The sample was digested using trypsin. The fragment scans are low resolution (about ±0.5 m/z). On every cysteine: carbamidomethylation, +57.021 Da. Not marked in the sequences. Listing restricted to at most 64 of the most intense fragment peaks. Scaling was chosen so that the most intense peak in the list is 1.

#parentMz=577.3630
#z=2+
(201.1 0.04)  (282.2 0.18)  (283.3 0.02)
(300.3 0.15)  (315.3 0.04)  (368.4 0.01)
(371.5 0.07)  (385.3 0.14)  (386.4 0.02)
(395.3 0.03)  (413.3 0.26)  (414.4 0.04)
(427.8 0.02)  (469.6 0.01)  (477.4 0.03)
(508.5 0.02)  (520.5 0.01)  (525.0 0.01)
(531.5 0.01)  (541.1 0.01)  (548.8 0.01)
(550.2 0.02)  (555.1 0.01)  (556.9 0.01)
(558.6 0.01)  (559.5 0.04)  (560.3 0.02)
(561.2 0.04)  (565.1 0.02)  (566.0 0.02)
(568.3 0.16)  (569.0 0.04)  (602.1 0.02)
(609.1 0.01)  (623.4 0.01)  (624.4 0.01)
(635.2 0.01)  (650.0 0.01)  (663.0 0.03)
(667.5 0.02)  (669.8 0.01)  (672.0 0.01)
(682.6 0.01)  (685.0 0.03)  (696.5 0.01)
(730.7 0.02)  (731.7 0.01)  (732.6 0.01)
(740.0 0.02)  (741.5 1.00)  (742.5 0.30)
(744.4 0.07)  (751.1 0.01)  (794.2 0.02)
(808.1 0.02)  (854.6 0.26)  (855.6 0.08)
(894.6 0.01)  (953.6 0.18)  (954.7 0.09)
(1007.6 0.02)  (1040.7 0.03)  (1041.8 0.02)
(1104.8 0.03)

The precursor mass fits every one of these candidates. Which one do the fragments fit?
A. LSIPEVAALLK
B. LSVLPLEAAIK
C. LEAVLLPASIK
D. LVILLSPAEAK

Final answer: B, LSVLPLEAAIK. Matching b and y ions: 7 for A, 15 for B, 7 for C and 5 for D.

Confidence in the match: 0.99
Peak identities:
b2: 201.1
b3-H2O: 282.2
b3: 300.3
y7 2+: 371.5
a4: 385.3
b4-H2O: 395.3
b4: 413.3
b4 isotope: 414.4
y8 2+: 427.8
y9 2+: 477.4
parent-H2O 2+: 568.3
y7: 741.5
y7 isotope: 742.5
y8: 854.6
y8 isotope: 855.6
y9: 953.6
y9 isotope: 954.7
b10: 1007.6
y10: 1040.7
y10 isotope: 1041.8